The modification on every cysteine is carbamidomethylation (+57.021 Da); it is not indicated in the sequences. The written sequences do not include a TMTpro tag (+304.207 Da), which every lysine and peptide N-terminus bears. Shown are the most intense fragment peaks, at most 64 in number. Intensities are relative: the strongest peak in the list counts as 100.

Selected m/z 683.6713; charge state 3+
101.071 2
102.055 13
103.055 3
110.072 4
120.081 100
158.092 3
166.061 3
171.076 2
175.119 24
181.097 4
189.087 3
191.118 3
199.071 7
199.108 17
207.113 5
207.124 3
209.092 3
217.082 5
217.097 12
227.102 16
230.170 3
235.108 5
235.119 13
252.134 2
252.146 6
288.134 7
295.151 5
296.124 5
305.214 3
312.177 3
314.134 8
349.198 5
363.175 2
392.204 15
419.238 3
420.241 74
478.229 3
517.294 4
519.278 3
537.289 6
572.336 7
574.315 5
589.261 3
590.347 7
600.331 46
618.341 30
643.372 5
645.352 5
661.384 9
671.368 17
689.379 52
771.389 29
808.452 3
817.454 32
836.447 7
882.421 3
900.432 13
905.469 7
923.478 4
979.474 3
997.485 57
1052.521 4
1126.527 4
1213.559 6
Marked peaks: 101.071 = immonium Q, 102.055 = immonium E, 110.072 = immonium H, 120.081 = immonium F, 158.092 = y(1)-NH3, 175.119 = y(1), 181.097 = int(PT-H2O), 189.087 = int(SE-CO), 199.071 = int(SE-H2O), 199.108 = int(PT), 207.113 = int(FS-CO), 207.124 = int(PH-CO), 209.092 = int(EP-H2O), 217.082 = int(SE), 217.097 = int(FS-H2O), 227.102 = int(EP), 235.108 = int(FS), 235.119 = int(PH), 295.151 = y(2)-NH3, 296.124 = int(SEP-H2O), 305.214 = tag ion, 312.177 = y(2), 314.134 = int(SEP), 363.175 = int(QPH), 392.204 = y(3)-NH3, 420.241 = b(1), 517.294 = b(2), 519.278 = y(4)-H2O, 537.289 = y(4), 589.261 = int(PESFQ), 590.347 = a(3), 600.331 = b(3)-H2O, 618.341 = b(3), 661.384 = a(4), 671.368 = b(4)-H2O, 689.379 = b(4), 771.389 = y(6), 808.452 = a(5), 836.447 = b(5), 882.421 = y(7)-H2O, 900.432 = y(7), 905.469 = b(6)-H2O, 923.478 = b(6), 979.474 = y(8)-H2O, 997.485 = y(8), 1052.521 = b(7), 1126.527 = y(9), 1213.559 = y(10)
Best match: DPTAFSEPESFQPHR - confident, 99%
Modifications: only the fixed ones
Chemical formula: C85[13C]7H134N22[15N]2O29
Intensity explained: 88%
Bonds covered: 12 of 14
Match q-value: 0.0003
From protein: Sterol 26-hydroxylase, mitochondrial (CYP27A1, Q02318)
Taxon: Homo sapiens
Neutral mass: 2047.992 Da
Stretches of unproven order: S10-F11, Q12-P13

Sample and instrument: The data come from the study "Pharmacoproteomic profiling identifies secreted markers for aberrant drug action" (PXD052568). In terms of species, the sample is from Homo sapiens. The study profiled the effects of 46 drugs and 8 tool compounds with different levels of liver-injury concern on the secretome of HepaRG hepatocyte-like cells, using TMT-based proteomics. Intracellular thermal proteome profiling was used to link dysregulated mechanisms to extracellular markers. Experimental condition: strain: HepaRG. Proteolytic enzyme: trypsin.